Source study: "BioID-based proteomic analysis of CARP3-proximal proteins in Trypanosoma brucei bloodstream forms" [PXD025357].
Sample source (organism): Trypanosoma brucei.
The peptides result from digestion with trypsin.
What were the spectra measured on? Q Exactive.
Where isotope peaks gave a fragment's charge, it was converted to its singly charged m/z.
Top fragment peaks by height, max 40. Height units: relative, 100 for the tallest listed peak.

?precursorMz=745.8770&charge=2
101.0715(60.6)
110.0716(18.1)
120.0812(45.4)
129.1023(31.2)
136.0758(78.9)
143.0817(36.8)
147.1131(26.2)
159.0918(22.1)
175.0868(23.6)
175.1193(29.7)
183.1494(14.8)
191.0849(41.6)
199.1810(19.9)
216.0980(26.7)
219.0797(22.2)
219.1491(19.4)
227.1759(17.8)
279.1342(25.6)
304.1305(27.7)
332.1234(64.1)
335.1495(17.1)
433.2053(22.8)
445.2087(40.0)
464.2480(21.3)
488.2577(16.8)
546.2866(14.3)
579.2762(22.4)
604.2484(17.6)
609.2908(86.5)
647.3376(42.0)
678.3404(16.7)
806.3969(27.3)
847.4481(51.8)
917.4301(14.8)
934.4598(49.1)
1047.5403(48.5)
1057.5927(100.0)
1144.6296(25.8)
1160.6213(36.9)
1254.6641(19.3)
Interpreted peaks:
y1 +K 147.11
y4 +NDG 433.21
y5 +L 546.29
y6 +T 647.34
y8 +SI 847.45
y10 +PI 1057.59
y11 +S 1144.63
b2 +SM 219.08
y1-18 129.10
y12-18 1254.66
a2 191.08
imm. Q 101.07
Ranked matches:
#1 SMQSPISITLNDGK 0.99
PTMs: none
Chemical formula: C62H107N17O23S
Calculated monoisotopic mass: 1489.7446 Da
Mass error: -3.5 ppm
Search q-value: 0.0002